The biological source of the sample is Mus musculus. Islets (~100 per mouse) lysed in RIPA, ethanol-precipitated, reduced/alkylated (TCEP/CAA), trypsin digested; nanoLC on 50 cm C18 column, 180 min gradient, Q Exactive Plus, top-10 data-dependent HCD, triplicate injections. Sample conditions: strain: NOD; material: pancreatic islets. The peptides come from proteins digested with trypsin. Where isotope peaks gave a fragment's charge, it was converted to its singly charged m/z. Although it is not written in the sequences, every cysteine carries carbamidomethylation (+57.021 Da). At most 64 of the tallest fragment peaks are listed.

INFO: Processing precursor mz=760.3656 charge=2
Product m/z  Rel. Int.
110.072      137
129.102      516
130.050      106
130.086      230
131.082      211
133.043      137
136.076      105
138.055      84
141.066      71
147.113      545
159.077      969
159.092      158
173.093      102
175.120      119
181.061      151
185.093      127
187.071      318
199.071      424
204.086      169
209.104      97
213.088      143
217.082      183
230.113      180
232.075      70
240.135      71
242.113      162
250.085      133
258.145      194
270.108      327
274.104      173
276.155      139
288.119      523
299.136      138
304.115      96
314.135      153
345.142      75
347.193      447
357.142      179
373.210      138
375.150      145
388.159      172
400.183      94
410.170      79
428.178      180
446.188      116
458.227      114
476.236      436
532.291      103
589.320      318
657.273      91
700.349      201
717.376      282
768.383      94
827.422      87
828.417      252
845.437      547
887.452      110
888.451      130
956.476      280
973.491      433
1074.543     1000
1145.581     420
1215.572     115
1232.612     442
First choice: TGESATQQQIEAEK
Estimated confidence: very high
Other candidates: none found
Modifications: none
Molecular formula: C61H102N18O27
Calculated monoisotopic mass: 1518.7162 Da
Precursor error: +0.3 ppm
Share of listed intensity explained: 76%
Cleavages seen: 12 of 13
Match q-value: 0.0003
From protein: Lipid scramblase CLPTM1L (Clptm1l, Q8BXA5)
Location: 145-158
Protein's organism: Mus musculus
Residues whose order the peaks leave open: T1-G2
Assigned peaks: 129.102 -> y1-H2O, 130.086 -> y1-NH3, 131.082 -> a2, 141.066 -> b2-H2O, 147.113 -> y1, 159.077 -> b2, 173.093 -> int AT, 187.071 -> int GE, 199.071 -> int ES-H2O, 217.082 -> int ES, 230.113 -> int TQ, 258.145 -> y2-H2O, 270.108 -> b3-H2O, 274.104 -> int GES, 276.155 -> y2, 288.119 -> b3, 345.142 -> int GESA, 347.193 -> y3, 357.142 -> b4-H2O, 375.150 -> b4, 428.178 -> b5-H2O, 446.188 -> b5, 458.227 -> y4-H2O, 476.236 -> y4, 589.320 -> y5, 700.349 -> y6-NH3, 717.376 -> y6, 827.422 -> y7-H2O, 828.417 -> y7-NH3, 845.437 -> y7, 956.476 -> y8-NH3, 973.491 -> y8, 1074.543 -> y9, 1145.581 -> y10, 1232.612 -> y11